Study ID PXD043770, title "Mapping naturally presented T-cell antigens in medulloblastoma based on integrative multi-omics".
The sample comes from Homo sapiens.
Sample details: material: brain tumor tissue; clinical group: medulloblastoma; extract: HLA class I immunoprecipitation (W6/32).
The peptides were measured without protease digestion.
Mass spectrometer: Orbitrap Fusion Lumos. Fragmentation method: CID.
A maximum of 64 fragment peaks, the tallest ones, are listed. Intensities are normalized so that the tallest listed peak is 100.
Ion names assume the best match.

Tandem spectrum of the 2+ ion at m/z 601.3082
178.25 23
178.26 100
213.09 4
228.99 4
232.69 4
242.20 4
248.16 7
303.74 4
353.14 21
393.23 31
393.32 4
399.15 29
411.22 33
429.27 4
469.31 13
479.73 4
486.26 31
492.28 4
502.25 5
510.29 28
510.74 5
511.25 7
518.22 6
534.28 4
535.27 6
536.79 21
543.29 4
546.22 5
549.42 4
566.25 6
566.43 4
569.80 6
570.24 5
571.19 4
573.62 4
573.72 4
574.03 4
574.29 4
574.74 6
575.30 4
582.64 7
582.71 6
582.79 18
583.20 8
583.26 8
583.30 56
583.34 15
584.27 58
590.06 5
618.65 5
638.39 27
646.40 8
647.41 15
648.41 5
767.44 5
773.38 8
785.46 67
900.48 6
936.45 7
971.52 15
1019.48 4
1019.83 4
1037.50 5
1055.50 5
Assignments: 248.16: y2 | 411.22: y3 | 510.29: y4 | 638.39: y5 | 785.46: y6 | 393.23: y6++ | 900.48: y7 | 971.52: y8 | 486.26: y8++ | 536.79: y9++ | 1055.50: b9 | 492.28: y4-H2O | 767.44: y6-H2O | 213.09: b2-H2O | 399.15: b4-H2O | 546.22: b5-H2O | 773.38: b7-H2O | 936.45: b8-H2O | 1037.50: b9-H2O
Best candidate: ETADFKVYTK (very high, 99%)
Modifications: none
Elemental formula: C55H84N12O18
Calculated mass: 1200.6027 Da
Intensity explained: 40%
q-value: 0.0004
Source protein: Filamin-A (FLNA, P21333)
Measured neutral mass: 1200.602 Da